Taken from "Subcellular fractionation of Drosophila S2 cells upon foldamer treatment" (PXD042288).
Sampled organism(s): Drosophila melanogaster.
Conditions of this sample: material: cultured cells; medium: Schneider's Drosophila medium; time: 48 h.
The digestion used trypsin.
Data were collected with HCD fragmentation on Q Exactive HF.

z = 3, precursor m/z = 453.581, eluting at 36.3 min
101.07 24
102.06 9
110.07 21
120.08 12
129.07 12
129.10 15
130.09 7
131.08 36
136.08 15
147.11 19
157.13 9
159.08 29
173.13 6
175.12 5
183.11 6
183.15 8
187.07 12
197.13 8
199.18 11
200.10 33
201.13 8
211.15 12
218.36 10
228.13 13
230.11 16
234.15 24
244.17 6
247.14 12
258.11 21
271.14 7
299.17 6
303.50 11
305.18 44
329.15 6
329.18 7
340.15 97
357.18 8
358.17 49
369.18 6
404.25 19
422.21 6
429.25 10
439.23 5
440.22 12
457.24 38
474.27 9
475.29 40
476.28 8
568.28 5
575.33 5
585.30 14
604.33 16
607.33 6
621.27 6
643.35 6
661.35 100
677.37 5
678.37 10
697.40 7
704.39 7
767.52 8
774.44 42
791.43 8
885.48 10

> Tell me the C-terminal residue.
That is lysine (K).

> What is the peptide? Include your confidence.
SAAQVQIGEAVASK (prob. 0.99)

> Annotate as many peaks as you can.
101.07,immonium Q
102.06,immonium E
129.10,y1-H2O
130.09,y1-NH3
131.08,a2
147.11,y1
159.08,b2
187.07,internal-GE
200.10,internal-AQ
228.13,internal-QV
230.11,b3
234.15,y2
258.11,internal-GEA
271.14,internal-AAQ
299.17,internal-AQV
305.18,y3
329.18,internal-AVAS
357.18,internal-GEAV
358.17,b4
404.25,y4
429.25,a5
439.23,b5-H2O
440.22,b5-NH3
457.24,b5
475.29,y5
568.28,b6-NH3
585.30,b6
604.33,y6
643.35,y7-H2O
661.35,y7
774.44,y8
885.48,y9-NH3

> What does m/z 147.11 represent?
You are looking at y1 at m/z 147.11, which corresponds to the last residue (K), charge 1+.

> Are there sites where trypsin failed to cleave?
No site was missed.